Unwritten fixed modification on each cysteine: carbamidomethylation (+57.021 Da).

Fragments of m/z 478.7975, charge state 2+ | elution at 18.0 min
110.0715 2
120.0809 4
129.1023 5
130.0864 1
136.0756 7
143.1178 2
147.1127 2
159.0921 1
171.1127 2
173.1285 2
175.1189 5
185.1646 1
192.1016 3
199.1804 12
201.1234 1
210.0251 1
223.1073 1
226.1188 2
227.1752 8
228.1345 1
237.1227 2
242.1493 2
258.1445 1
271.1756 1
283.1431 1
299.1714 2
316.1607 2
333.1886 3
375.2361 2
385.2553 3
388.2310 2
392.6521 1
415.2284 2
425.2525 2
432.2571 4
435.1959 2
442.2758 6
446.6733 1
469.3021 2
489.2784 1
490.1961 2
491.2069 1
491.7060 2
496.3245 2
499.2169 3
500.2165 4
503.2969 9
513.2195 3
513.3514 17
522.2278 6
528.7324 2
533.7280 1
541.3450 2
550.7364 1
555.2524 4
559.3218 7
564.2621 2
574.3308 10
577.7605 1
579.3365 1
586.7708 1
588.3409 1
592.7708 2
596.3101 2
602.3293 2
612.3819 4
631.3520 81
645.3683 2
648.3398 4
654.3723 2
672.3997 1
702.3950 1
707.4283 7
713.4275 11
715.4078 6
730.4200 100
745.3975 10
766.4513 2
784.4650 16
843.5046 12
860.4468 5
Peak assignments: 175.12 -> y1 +R, 333.19 -> y3 +GT, 432.26 -> y4 +V, 503.30 -> y5 +A, 574.33 -> y6 +A, 631.35 -> y7 +G, 730.42 -> y8 +V, 843.50 -> y9 +L, 227.18 -> b2 +LL, 316.16 -> y3-NH3, 415.23 -> y4-NH3, 199.18 -> a2, 143.12 -> AV-CO internal, 171.11 -> AV internal, 228.13 -> VGA internal, 242.15 -> AAV internal, 258.14 -> VGT internal, 299.17 -> VGAA internal
Top hit: LLVGAAVGTR 99%
Precursor mass error: -1.1 ppm
Intensity explained: 57%
Bond coverage: 8 of 9
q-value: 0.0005
Precursor neutral mass: 955.580 Da

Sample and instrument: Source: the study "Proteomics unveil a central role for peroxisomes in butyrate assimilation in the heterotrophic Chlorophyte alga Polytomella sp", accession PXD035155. The sample originates from Polytomella sp. SAG 198.80. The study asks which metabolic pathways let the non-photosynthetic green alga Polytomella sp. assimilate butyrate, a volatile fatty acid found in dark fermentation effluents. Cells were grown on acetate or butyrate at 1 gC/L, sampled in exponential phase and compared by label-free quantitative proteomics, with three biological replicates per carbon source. Enzyme used for proteolysis: trypsin. MS used: Q Exactive HF.